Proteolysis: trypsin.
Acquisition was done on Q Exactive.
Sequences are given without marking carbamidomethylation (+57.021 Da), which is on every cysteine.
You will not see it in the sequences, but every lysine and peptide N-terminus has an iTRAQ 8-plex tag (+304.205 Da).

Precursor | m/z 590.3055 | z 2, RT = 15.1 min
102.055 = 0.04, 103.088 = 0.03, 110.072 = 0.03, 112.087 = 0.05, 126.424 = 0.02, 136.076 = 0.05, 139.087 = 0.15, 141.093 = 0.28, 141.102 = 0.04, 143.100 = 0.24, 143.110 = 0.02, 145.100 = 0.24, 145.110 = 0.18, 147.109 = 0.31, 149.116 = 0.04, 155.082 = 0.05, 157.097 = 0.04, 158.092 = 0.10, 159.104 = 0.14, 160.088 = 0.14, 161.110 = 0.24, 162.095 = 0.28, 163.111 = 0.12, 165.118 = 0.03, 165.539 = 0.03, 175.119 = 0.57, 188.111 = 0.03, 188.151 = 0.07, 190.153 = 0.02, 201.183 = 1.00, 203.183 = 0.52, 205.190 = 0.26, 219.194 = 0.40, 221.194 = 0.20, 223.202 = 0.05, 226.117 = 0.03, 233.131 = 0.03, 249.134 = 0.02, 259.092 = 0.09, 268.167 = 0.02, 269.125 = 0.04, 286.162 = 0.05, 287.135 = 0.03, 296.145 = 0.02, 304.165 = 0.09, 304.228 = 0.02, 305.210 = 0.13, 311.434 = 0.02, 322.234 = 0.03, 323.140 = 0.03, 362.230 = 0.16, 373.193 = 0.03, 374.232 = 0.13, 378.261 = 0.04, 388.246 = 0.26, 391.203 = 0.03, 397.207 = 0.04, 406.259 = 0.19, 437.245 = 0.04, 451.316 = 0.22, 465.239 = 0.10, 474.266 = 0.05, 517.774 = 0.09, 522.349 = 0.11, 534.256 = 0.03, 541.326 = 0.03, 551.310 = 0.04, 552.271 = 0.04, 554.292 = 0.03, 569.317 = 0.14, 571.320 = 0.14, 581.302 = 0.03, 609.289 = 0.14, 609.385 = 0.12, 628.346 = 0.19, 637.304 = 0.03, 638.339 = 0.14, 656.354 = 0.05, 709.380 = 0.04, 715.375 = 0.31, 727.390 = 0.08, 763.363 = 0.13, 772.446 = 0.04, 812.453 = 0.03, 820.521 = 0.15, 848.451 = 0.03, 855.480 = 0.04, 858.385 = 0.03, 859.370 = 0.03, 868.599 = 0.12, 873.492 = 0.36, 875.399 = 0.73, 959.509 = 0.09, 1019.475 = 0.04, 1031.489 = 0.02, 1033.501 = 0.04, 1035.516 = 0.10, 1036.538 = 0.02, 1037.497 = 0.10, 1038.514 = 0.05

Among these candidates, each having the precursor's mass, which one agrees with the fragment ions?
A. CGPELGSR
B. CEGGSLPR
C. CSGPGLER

C
Ion matches (b and y): 3 for A, 3 for B and 11 for C.

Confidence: 99%
Fragment matches:
ion	m/z
y1	175.119
y7	715.375
y6	628.346
b3	609.289
y5	571.320
b5	763.363
tag ion	305.210
b1	465.239
y1-NH3	158.092
y2	304.165
y4	474.266
y5(2+)	286.162
imm(R-NH3)	112.087
imm(E)	102.055
a1	437.245
b2	552.271
y5-NH3	554.292
b2-H2O	534.256
p-H2O(2+)	581.302
y2-NH3	287.135